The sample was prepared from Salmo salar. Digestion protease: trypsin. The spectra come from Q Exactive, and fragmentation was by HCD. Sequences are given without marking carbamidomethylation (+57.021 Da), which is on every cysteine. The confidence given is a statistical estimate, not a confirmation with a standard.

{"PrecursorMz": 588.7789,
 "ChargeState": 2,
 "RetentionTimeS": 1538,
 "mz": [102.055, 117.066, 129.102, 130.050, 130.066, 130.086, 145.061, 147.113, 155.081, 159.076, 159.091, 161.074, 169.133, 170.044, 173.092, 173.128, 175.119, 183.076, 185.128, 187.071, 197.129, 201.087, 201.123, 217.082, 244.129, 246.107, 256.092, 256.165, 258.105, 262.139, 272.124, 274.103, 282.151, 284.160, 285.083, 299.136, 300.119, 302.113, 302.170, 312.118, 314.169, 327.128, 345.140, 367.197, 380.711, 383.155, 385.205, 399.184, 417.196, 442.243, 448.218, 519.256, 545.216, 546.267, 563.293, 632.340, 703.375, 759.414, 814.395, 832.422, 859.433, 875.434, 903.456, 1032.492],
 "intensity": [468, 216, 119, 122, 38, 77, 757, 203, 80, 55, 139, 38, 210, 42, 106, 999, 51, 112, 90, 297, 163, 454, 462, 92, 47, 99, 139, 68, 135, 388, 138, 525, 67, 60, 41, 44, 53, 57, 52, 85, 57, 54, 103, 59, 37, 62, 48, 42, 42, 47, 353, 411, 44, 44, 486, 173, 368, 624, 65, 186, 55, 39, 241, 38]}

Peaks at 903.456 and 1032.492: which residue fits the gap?
The observed gap, 129.036, agrees with the residue mass of glutamate (E), 129.043.

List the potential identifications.
SGEAEALAWDK
Estimated probability: 0.99
Could also be: none close

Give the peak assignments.
| m/z | ion |
|---|---|
| 145.061 | b2+ |
| 274.103 | b3+ |
| 102.055 | imm E |
| 201.087 | internal-EA |
| 519.256 | y4+ |
| 262.139 | y2+ |
| 703.375 | y6+ |
| 448.218 | y3+ |
| 187.071 | internal-GE |
| 903.456 | y8+ |
| 117.066 | a2+ |
| 147.113 | y1+ |
| 832.422 | y7+ |
| 632.340 | y5+ |
| 256.092 | b3-H2O+ |
| 159.091 | imm W |
| 272.124 | internal-AEA |
| 129.102 | y1-H2O+ |
| 183.076 | internal-EA-H2O |
| 173.092 | internal-EA-CO |
| 345.140 | b4+ |
| 246.107 | a3+ |
| 185.128 | internal-AL |
| 130.086 | y1-NH3+ |
| 256.165 | internal-ALA |
| 314.169 | internal-EAL |
| 302.113 | internal-WD |
| 159.076 | internal-GE-CO |
| 327.128 | b4-H2O+ |
| 385.205 | internal-AEAL |
| 244.129 | y2-H2O+ |
| 442.243 | internal-ALAW |
| 545.216 | b6+ |
| 1032.492 | y9+ |
Probably mixed in: SLTDPVPYGAR (2+), giving y1+ 175.119, b2+ 201.123, b3+ 302.170, b4+ 417.196, y5+ 563.293, y7+ 759.414